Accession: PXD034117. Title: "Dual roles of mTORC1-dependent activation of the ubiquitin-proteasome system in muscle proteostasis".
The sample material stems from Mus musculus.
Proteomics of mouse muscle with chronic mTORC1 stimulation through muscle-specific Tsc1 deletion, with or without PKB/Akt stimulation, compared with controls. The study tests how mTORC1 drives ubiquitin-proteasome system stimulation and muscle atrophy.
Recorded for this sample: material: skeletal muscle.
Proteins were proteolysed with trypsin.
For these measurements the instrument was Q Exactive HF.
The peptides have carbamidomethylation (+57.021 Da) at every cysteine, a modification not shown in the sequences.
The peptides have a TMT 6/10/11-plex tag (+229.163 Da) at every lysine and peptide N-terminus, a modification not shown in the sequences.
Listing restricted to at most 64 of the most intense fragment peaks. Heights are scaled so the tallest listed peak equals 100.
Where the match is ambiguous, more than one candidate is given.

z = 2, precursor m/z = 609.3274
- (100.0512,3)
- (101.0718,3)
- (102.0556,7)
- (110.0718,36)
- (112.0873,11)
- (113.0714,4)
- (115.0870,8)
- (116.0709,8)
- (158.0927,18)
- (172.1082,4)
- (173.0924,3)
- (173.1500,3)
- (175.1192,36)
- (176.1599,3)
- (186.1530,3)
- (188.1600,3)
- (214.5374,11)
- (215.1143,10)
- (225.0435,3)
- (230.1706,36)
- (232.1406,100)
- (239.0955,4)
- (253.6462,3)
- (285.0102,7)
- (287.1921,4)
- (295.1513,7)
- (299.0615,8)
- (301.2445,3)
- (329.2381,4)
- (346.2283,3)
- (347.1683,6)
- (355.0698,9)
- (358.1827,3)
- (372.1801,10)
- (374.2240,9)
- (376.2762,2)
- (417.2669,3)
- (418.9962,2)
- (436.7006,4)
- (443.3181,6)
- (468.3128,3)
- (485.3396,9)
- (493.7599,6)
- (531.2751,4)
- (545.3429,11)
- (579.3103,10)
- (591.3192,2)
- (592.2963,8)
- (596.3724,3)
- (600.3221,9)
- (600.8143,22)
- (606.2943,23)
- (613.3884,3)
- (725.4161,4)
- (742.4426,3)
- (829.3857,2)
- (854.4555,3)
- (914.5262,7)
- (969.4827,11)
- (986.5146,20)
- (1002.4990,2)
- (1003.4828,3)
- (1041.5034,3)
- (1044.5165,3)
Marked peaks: 175.1192 y1, 232.1406 y2, 347.1683 y3, 329.2381 b1, 485.3396 b2, 742.4426 b4, 986.5146 b6, 493.7599 b6^2+, 158.0927 y1-NH3, 215.1143 y2-NH3, 436.7006 y7-NH3^2+, 468.3128 b2-NH3, 596.3724 b3-NH3, 725.4161 b4-NH3, 854.4555 b5-NH3, 969.4827 b6-NH3, 301.2445 a1, 600.3221 parent-H2O^2+, 600.8143 parent-NH3^2+, 101.0718 Imm-Q, 102.0556 Imm-E, 112.0873 Imm-R-NH3, 230.1706 whole tag
Plausible peptides:
- VRQEEDGR (confident, 99%)
Modifications: only the fixed ones | Molecular formula: C46[13C]4H85N16[15N]O18 | Monoisotopic mass: 1216.6363 Da | Mass error: +3.2 ppm | Bonds covered: 6 of 7 | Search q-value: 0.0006 | From protein: Afadin (Afdn, Q9QZQ1) | Taxon: Mus musculus | Neutral mass: 1216.640 Da | Order not fixed by the main ion series: Q3-E4